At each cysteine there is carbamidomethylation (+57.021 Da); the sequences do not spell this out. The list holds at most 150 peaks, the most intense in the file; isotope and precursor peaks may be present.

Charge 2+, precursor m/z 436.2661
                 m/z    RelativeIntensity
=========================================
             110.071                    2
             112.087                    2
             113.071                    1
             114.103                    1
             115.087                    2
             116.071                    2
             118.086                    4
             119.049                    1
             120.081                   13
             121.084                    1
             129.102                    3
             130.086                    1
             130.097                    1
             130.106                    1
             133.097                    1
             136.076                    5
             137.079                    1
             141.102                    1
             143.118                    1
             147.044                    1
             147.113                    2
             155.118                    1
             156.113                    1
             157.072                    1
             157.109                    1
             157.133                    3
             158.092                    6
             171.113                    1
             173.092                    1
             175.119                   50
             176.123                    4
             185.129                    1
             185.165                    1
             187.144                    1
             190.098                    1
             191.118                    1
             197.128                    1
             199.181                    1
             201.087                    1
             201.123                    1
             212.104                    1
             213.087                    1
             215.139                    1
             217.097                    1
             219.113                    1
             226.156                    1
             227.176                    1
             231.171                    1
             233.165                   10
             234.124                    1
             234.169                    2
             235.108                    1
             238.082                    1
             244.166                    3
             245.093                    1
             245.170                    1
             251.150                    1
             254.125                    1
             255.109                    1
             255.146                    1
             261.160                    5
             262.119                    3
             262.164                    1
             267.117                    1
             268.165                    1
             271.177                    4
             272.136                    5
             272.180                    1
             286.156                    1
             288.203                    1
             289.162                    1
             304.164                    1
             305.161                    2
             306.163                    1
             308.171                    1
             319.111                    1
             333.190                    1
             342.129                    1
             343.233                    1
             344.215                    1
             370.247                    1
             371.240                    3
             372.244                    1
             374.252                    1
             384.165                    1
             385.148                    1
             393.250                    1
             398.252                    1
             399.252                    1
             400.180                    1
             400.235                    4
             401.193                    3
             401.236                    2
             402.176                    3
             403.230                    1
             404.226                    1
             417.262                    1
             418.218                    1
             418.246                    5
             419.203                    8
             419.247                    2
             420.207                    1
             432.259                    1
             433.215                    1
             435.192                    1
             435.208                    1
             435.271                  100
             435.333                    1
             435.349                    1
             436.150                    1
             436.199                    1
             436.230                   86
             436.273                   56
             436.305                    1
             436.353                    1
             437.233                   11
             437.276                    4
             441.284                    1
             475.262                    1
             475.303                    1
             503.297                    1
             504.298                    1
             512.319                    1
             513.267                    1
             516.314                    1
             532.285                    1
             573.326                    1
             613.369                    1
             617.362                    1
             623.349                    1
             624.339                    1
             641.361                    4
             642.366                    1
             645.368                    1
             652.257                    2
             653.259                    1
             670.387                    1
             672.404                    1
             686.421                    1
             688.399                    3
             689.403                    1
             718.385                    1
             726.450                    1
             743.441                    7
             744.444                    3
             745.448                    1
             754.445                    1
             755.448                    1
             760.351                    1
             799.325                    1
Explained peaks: y(1) 118.09 | y(2) 231.17 | b(3) 370.25 | b(4) 441.28 | b(5) 512.32 | a(6) 613.37 | b(6)-H2O 623.35 | b(6)-NH3 624.34 | b(6) 641.36 | b(6) iso1 642.37 | a(7) 726.45 | b(7) 754.45 | b(7) iso1 755.45
Interpretation: KLQAAEIV, very likely
Modified residues: none | Elemental formula: C39H70N10O12 | Calculated monoisotopic mass: 870.5175 Da | Share of listed intensity explained: 3% | Backbone bonds with an ion: 5 of 7 | Protein match: Electron transfer flavoprotein small subunit (GQ588_09505, A0A857DJG6) | Position in protein: 255-262 | Taxon: Dehalobacter restrictus | Neutral mass: 870.518 Da | Order not shown by the fragments: K1-Q3
Another precursor seems to contribute: ALATLVER [z=2] - y(1) 175.12 | b(2) 185.13 | y(2) 304.16 | y(3) 403.23 | y(4) 516.31 | y(5) 617.36 | y(6) 688.40

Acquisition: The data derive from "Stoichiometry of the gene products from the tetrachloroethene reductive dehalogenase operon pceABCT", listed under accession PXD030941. Biological source: Dehalobacter restrictus. The proteins had been digested by trypsin. Acquired on Orbitrap Exploris 480 with HCD.